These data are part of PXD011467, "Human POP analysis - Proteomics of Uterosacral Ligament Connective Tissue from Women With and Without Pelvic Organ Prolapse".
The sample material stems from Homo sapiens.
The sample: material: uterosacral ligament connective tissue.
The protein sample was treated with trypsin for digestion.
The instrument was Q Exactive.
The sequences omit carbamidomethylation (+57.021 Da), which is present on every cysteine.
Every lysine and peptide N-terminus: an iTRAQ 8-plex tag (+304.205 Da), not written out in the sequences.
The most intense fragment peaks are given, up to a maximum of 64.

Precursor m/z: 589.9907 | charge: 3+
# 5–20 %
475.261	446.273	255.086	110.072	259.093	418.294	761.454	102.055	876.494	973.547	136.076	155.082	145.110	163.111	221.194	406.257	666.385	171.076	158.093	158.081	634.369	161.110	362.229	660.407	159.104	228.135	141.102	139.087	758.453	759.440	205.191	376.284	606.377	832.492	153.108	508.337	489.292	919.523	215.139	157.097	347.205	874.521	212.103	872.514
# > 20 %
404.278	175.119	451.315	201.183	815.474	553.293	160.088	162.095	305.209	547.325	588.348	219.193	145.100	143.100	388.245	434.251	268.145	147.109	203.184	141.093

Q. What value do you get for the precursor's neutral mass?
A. Mass (neutral) 1766.950 Da, computed as (m/z − 1.00728) × 3.

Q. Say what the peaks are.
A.
m/z 175.119: y1
m/z 347.205: y3
m/z 475.261: y4
m/z 588.348: y5
m/z 758.453: y7
m/z 815.474: y8
m/z 973.547: y10
m/z 406.257: b1
m/z 553.293: b2
m/z 666.385: b3
m/z 158.093: y1-17
m/z 102.055: immonium E

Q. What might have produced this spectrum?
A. TM[Oxidation]LESAGGLIQTAR
Probability correct: 99%
Lower-ranked matches: none in contention